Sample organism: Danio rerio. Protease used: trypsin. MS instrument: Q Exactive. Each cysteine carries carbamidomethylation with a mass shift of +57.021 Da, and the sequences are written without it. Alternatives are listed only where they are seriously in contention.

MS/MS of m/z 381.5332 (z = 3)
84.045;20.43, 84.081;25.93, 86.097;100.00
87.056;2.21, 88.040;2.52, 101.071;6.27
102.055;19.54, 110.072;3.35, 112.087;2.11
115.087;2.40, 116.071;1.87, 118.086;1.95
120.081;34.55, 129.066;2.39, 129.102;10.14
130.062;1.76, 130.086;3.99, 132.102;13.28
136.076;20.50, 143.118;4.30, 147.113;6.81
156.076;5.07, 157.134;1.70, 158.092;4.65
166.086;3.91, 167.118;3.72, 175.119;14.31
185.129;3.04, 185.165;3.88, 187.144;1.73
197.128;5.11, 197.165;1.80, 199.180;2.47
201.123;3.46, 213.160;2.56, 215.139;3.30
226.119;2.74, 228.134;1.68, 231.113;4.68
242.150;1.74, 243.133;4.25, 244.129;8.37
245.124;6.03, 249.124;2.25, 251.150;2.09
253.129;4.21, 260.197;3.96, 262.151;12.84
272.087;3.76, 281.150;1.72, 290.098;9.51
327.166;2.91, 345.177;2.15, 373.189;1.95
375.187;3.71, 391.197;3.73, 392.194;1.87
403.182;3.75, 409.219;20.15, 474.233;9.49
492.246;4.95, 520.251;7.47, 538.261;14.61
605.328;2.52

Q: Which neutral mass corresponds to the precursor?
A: A neutral mass of 1141.578 Da follows from (m/z − 1.00728) × 3.

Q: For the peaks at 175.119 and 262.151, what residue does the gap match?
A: Subtraction gives 87.032, which matches the residue mass of serine (S) (87.032).

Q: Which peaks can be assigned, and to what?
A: 175.119 = y1, 262.151 = y2, 409.219 = y3, 538.261 = y4, 244.129 = b2, 391.197 = b3, 492.246 = b4, 605.328 = b5, 158.092 = y1-17, 245.124 = y2-17, 392.194 = y3-17, 520.251 = y4-18, 226.119 = b2-18, 373.189 = b3-18, 474.233 = b4-18, 187.144 = int. TL-28, 197.128 = int. TL-18, 215.139 = int. TL, 231.113 = int. FT-18, 243.133 = int. LE, 249.124 = int. FT, 84.045 = immonium E-18, 84.081 = immonium K-17, 86.097 = immonium L/I, 88.040 = immonium D, 102.055 = immonium E, 112.087 = immonium R-17, 120.081 = immonium F

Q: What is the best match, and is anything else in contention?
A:
* KDFTLEFSR	secure

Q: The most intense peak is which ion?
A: Ion immonium L/I is the peak at m/z 86.097: the immonium ion of leucine or isoleucine.

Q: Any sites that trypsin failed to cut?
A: 1: after K1.